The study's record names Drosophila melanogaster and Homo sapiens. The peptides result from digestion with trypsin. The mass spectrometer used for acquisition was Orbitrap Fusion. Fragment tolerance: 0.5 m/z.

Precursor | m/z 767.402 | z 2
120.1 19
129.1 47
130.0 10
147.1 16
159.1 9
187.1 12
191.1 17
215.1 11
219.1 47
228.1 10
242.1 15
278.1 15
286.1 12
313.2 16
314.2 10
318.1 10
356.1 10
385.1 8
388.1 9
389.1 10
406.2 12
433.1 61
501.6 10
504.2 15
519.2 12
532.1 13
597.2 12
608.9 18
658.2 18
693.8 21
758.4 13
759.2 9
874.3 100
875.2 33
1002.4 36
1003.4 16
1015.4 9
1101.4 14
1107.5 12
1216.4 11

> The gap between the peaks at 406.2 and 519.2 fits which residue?
With a residue mass of 113.1, leucine or isoleucine (L/I) matches the gap of 113.0.

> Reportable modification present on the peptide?
No modifications to list.

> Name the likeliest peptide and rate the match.
FAVDVKPEEIQMK
Conf.: confident

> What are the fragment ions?
129.1  y1-H2O
147.1  y1
191.1  a2
219.1  b2
278.1  y2
318.1  b3
388.1  y3-H2O
389.1  y3-NH3 or y6^2
406.2  y3
433.1  b4
501.6  y8^2
504.2  a5
519.2  y4
532.1  b5
608.9  y10^2
658.2  y11^2
693.8  y12^2
758.4  precursor-H2O^2
874.3  y7
875.2  y7 13C
1002.4  y8
1003.4  y8 13C
1015.4  b9
1101.4  y9
1216.4  y10

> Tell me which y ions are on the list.
y1, y2, y3, y4, y7, y8, y9, y10, y11 and y12.

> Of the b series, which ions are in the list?
b2, b3, b4, b5 and b9.